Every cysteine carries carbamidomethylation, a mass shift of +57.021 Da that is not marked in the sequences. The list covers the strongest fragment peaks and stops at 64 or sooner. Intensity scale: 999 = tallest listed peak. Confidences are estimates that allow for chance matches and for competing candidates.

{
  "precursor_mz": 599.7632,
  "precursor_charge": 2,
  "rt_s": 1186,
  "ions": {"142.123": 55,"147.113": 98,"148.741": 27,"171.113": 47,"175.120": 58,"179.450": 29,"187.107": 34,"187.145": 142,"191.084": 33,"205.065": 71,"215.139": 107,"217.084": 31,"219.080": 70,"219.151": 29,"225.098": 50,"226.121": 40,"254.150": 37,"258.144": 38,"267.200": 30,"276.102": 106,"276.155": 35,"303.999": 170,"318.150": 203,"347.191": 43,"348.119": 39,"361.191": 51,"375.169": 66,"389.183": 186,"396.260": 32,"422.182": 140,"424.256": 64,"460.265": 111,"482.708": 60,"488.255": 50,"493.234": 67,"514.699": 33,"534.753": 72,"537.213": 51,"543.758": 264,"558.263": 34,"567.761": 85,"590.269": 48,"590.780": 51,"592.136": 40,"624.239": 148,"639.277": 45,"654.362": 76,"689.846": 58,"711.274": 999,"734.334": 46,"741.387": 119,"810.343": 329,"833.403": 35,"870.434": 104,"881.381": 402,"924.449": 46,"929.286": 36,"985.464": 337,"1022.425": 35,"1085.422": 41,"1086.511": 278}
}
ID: LGM[Oxidation]AVSSDSCR
P(correct): 0.99
Also possible: none in contention
Monoisotopic mass: 1197.5118 Da
Mass error: +0.0 ppm
Bonds covered: 8 of 10
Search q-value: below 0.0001
Matched peaks: 171.113 [b2] | 175.120 [y1] | 187.107 [VS internal] | 191.084 [M[Oxidation]A-CO internal] | 205.065 [GM[Oxidation] internal] | 219.080 [M[Oxidation]A internal] | 254.150 [b3-CH4SO] | 258.144 [AVS internal] | 276.102 [GM[Oxidation]A internal] | 318.150 [b3] | 361.191 [a4] | 375.169 [GM[Oxidation]AV internal] | 389.183 [b4] | 422.182 [y3] | 424.256 [b5-CH4SO] | 488.255 [b5] | 537.213 [y4] | 624.239 [y5] | 711.274 [y6] | 810.343 [y7] | 881.381 [y8]
Probably mixed in: ITDESGHLAEK [z=2] - 147.113 [y1] | 215.139 [b2] | 276.155 [y2] | 347.191 [y3] | 654.362 [y6] | 741.387 [y7] | 870.434 [y8] | 924.449 [b9] | 985.464 [y9] | 1086.511 [y10]

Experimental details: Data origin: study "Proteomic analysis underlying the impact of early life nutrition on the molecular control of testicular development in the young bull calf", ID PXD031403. The sample derives from Bos taurus. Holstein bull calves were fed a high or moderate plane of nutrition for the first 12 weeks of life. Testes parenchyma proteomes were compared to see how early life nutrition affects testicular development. Sample conditions: material: testes parenchyma. Digestion enzyme: trypsin. Spectra were recorded on Q Exactive using HCD fragmentation.